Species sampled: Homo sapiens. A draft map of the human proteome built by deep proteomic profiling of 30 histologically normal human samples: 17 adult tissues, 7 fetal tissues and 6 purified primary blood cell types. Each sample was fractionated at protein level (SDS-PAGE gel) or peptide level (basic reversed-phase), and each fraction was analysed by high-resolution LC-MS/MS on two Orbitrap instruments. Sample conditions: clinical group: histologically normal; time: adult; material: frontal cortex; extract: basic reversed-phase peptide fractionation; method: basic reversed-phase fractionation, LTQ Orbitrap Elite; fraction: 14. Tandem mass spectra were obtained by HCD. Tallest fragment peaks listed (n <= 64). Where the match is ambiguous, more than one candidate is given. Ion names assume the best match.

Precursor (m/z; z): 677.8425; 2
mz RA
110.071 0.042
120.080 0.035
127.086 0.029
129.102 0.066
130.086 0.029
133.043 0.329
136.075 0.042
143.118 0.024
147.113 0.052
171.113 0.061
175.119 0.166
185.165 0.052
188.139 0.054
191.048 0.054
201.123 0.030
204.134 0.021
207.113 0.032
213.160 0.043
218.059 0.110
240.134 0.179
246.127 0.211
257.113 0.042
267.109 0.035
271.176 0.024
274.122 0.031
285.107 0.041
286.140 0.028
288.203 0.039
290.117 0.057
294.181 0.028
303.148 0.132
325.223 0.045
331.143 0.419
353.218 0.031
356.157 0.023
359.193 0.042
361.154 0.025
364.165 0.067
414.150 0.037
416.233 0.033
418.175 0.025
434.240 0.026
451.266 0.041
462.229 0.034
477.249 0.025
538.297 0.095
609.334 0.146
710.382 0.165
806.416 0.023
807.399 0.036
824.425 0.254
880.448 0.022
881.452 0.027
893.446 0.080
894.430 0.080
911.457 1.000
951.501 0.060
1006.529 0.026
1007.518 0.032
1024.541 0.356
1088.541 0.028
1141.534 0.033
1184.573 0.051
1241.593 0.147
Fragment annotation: {"y1 +R": 175.119, "y2 +L": 288.203, "y3 +Y": 451.266, "y4 +S": 538.297, "y5 +A": 609.334, "y6 +T": 710.382, "y7 +N": 824.425, "y8 +S": 911.457, "y9 +I": 1024.541, "y10 +C[+57.0215]": 1184.573, "y11 +G": 1241.593, "b2 +LG": 171.113, "b3 +C[+57.0215]": 331.143, "y2-NH3": 271.176, "y3-NH3": 434.240, "y7-H2O": 806.416, "y7-NH3": 807.399, "y8-H2O": 893.446, "y8-NH3": 894.430, "y9-H2O": 1006.529, "y9-NH3": 1007.518, "a2": 143.118, "a3": 303.148, "IS internal": 201.123, "GC[+57.0215] internal": 218.059, "C[+57.0215]I-CO internal": 246.127, "C[+57.0215]I internal": 274.122, "C[+57.0215]IS internal": 361.154, "GC[+57.0215]IS internal": 418.175, "imm(C(cam))": 133.043, "imm(Y)": 136.075}
Likeliest peptide: LGC[+57.0215]ISNTASYLR 0.99
Molecular formula: C57H95N17O19S | Measured neutral mass: 1353.670 Da